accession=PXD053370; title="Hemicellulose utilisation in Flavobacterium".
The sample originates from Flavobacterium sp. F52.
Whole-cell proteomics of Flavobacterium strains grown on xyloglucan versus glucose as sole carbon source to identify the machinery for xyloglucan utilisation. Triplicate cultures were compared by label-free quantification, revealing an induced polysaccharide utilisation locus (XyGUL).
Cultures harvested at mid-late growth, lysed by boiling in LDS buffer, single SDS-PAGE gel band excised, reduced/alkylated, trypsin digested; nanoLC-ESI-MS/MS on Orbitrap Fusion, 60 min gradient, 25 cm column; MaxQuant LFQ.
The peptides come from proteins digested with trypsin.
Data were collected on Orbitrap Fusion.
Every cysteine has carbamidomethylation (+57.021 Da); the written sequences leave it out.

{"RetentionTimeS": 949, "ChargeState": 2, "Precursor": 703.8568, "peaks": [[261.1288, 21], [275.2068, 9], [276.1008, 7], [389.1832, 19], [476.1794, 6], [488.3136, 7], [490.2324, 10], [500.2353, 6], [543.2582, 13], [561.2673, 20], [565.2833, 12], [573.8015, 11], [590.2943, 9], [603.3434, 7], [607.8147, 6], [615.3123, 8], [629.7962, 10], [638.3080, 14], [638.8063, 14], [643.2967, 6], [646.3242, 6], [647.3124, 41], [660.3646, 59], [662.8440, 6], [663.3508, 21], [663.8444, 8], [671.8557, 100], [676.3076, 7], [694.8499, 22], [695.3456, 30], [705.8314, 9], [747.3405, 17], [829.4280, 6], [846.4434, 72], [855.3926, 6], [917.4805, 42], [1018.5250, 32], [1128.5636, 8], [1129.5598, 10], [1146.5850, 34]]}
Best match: LM(ox)QTAWGDNVKK (prob. 99%)
Molecular formula: C61H99N17O19S; Theoretical neutral mass: 1405.7024 Da; Error: -2.4 ppm; Explained intensity: 85%; Bonds covered: 9 of 11; Precursor neutral mass: 1405.699 Da; Order not fixed by the main ion series: N9-V10
Ions assigned:
- b(2), 261.13
- y(2), 275.21
- internal-M(ox)Q, 276.10
- b(3), 389.18
- y(4), 488.31
- b(4), 490.23
- b(5)-H2O, 543.26
- b(5), 561.27
- y(10)-NH3^2, 565.28
- y(10)^2, 573.80
- y(5), 603.34
- y(11)-CH4SO^2, 615.31
- y(11)-H2O^2, 638.31
- y(11)-NH3^2, 638.81
- y(11)^2, 647.31
- y(6), 660.36
- p-CH4SO^2, 671.86
- p-H2O^2, 694.85
- p-NH3^2, 695.35
- b(6), 747.34
- y(7), 846.44
- b(8)-CH4SO, 855.39
- y(8), 917.48
- y(9), 1018.53
- y(10)-NH3, 1129.56
- y(10), 1146.59